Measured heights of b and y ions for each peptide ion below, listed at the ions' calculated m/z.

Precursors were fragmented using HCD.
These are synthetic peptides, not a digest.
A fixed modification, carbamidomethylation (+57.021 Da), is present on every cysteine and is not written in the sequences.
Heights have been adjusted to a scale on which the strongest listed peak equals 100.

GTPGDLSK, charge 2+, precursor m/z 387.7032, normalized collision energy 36
147.11 100 y1
159.08 34 b2
234.14 70 y2
308.67 41 y6 2+
347.23 44 y3
462.26 17 y4
519.28 67 y5
616.33 41 y6

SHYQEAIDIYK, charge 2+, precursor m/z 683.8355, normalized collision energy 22
147.11 14 y1
225.10 100 b2
310.18 19 y2
388.16 33 b3
423.26 14 y3
472.71 1 b8 2+
516.22 11 b4
538.29 10 y4
571.79 1 y9 2+
640.32 23 y10 2+
645.26 8 b5
651.37 5 y5
716.30 7 b6
722.41 10 y6
829.38 9 b7
851.45 18 y7
944.41 16 b8
979.51 27 y8
1057.49 15 b9
1142.57 81 y9
1220.56 8 b10

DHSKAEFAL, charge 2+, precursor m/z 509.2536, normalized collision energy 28
132.10 49 y1
203.14 50 y2
253.09 95 b2
270.13 3 b5 2+
334.65 7 b6 2+
340.13 12 b3
350.21 6 y3
408.19 40 b7 2+
443.71 100 b8 2+
451.74 30 y8 2+
468.22 7 b4
479.25 2 y4
539.26 14 b5
550.29 2 y5
668.30 35 b6
678.38 7 y6
765.41 50 y7
815.37 34 b7
886.41 35 b8

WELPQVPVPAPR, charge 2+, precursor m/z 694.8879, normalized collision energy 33
175.12 2 y1
272.17 4 y2
316.13 73 b2
318.70 1 y6 2+
343.21 1 y3
368.23 1 y7 2+
429.21 10 b3
432.26 1 y8 2+
440.26 16 y4
480.78 23 y9 2+
526.27 1 b4
537.33 7 y10 2+
539.33 2 y5
636.38 100 y6
654.32 2 b5
735.45 17 y7
753.39 4 b6
850.45 1 b7
863.51 8 y8
949.51 1 b8
960.56 89 y9
1073.65 15 y10
1202.69 3 y11

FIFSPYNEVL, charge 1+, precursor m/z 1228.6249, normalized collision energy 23
261.16 1 b2
408.23 1 b3
474.26 1 y4
495.26 6 b4
592.31 3 b5
734.37 100 y6
755.38 12 b6
821.40 40 y7
869.42 14 b7
968.47 22 y8
998.46 57 b8
1081.56 1 y9
1097.53 81 b9

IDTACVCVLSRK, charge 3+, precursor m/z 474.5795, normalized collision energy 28
147.11 2 y1
229.12 15 b2
252.17 1 y4 2+
303.21 1 y2
330.17 1 b3
381.72 2 y6 2+
390.25 6 y3
401.20 1 b4
431.25 2 y7 2+
503.33 11 y4
511.27 20 y8 2+
546.79 19 y9 2+
561.23 1 b5
597.31 66 y10 2+
602.40 8 y5
638.31 1 b11 2+
654.82 100 y11 2+
660.30 1 b6
762.43 19 y6
820.33 1 b7
861.50 9 y7
1021.53 6 y8
1092.57 2 y9

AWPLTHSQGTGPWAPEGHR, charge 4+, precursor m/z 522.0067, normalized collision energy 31
175.12 8 y1
185.10 1 y3 2+
258.12 29 b2
298.15 43 y5 2+
333.67 6 y6 2+
336.17 1 y9 3+
355.18 1 b3
369.20 15 y3
475.24 7 y8 2+
489.74 1 b9 2+
498.24 12 y4
503.75 1 y9 2+
568.78 5 b11 2+
582.78 1 y11 2+
595.29 100 y5
609.97 3 y17 3+
617.30 7 b12 2+
666.33 23 y6
710.34 1 b13 2+
809.38 1 y15 2+
852.41 8 y7
949.46 3 y8
1006.49 1 y9
1007.49 1 y18 2+
1233.60 4 b12

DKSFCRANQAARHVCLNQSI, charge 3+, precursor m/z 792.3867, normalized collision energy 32
132.10 25 y1
219.13 50 y2
244.13 100 b2
703.34 26 b12 2+
771.87 30 b13 2+
821.40 44 b14 2+
901.42 15 b15 2+
949.47 15 y16 2+
957.96 45 b16 2+
1014.98 98 b17 2+
1066.52 26 y18 2+
1079.01 21 b18 2+

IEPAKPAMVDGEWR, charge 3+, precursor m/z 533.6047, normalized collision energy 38
175.12 13 y1
243.13 23 b2
361.20 30 y2
490.24 1 y3
530.75 8 y9 2+
547.26 55 y4
594.80 8 y10 2+
662.29 31 y5
678.84 2 y12 2+
761.36 16 y6
892.40 12 y7
963.44 14 y8
1060.49 100 y9
1188.58 1 y10
1259.62 4 y11

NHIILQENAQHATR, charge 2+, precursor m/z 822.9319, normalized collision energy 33
175.12 14 y1
252.11 100 b2
365.19 73 b3
478.28 25 b4
484.26 9 y4
591.36 9 b5
683.36 8 y6
697.38 5 y12 2+
765.91 6 y13 2+
797.40 13 y7
926.44 20 y8
1033.54 6 b9
1054.50 38 y9
1167.59 55 y10
1280.67 65 y11
1393.75 27 y12